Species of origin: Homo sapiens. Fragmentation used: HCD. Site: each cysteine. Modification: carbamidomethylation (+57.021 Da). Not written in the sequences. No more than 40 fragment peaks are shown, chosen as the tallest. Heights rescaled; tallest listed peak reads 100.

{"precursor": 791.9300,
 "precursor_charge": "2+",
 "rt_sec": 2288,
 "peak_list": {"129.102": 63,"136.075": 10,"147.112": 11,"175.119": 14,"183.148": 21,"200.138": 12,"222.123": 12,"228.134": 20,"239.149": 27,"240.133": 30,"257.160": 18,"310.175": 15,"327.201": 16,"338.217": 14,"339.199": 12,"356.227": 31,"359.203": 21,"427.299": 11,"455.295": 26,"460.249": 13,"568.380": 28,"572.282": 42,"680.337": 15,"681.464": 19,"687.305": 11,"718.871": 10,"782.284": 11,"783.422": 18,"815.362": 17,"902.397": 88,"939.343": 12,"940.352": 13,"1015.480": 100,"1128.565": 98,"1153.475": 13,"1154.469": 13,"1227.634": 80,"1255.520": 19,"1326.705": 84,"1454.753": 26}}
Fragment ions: {"y1": 175.119, "y4": 572.282, "y5": 687.305, "y6": 815.362, "y7": 902.397, "y8": 1015.480, "y9": 1128.565, "y10": 1227.634, "y11": 1326.705, "y12": 1454.753, "b2": 257.160, "b3": 356.227, "b4": 455.295, "b5": 568.380, "b6": 681.464, "y12-H2O^2": 718.871, "b2-H2O": 239.149, "b2-NH3": 240.133, "b3-H2O": 338.217, "b3-NH3": 339.199, "a4": 427.299, "precursor-NH3^2": 783.422, "internal QV-CO": 200.138, "internal QV": 228.134, "internal QVV": 327.201, "immonium Y": 136.075}
Top hit: KQVVILSQDSFYR
Posterior probability: 99%
Modified residues: none | Calculated mass: 1581.8515 Da | Cleavages seen: 10 of 12 | From protein: Uridine-cytidine kinase 2 (UCK2, Q9BZX2) | Residues: 54-66 | Precursor neutral mass: 1581.845 Da